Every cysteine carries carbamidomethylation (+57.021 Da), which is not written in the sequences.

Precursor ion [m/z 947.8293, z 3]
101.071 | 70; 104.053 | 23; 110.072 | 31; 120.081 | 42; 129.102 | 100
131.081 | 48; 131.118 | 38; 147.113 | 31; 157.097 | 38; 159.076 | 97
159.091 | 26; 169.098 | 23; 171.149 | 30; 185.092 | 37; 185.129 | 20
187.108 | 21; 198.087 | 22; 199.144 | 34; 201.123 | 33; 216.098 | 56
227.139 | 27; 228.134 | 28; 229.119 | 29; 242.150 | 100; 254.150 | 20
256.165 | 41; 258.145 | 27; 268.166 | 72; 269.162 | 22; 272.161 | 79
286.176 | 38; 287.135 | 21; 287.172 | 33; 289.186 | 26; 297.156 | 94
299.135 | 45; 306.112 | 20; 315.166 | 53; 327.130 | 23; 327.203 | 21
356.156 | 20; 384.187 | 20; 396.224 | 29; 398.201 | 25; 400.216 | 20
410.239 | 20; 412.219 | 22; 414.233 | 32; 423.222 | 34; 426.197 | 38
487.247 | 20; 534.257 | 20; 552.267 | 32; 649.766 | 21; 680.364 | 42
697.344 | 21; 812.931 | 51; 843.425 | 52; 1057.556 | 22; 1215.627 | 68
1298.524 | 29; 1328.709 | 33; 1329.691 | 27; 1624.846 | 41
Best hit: SALQSAGVVVSMSPAQLGTTIYKEFEK
Certainty: high, 99%
Modifications: none | Molecular formula: C126H205N31O41S | Precursor mass error: +1.1 ppm | From protein: Succinate--CoA ligase [ADP/GDP-forming] subunit alpha, mitochondrial (SUCLG1, P53597) | Organism: Homo sapiens | Order not shown by the fragments: S1-A2, A6-S13, P14-Q16, G18-T19, T20-I21, F25-E26
Marked peaks:
  101.071 imm. Q
  104.053 imm. M
  120.081 imm. F
  129.102 y1-H2O
  131.081 a2
  147.113 y1
  159.076 b2
  198.087 int SAG-H2O
  216.098 int SAG
  228.134 int AGV
  254.150 b3-H2O
  256.165 int GVV
  258.145 y2-H2O
  268.166 int VVS-H2O
  272.161 b3
  286.176 int VVS
  287.135 int QSA
  297.156 int PAQ
  306.112 int SMS
  315.166 int SAGV
  327.203 int AGVV
  384.187 int SPAQ
  400.216 b4
  410.239 int PAQL
  423.222 y3
  487.247 b5
  534.257 y4-H2O
  552.267 y4
  680.364 y5
  697.344 b8-NH3
  812.931 y14++
  843.425 y6
  1057.556 y8
  1215.627 y10
  1328.709 y11
  1624.846 y14

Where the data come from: Sampled organism(s): Homo sapiens. Sample conditions: material: primary macrophages; treatment: uninfected; time: 6 h; extract: phosphopeptide enrichment (iron affinity); method: Q Exactive positive DDA top10 HCD, 110 min gradient. The peptide ions were fragmented by HCD.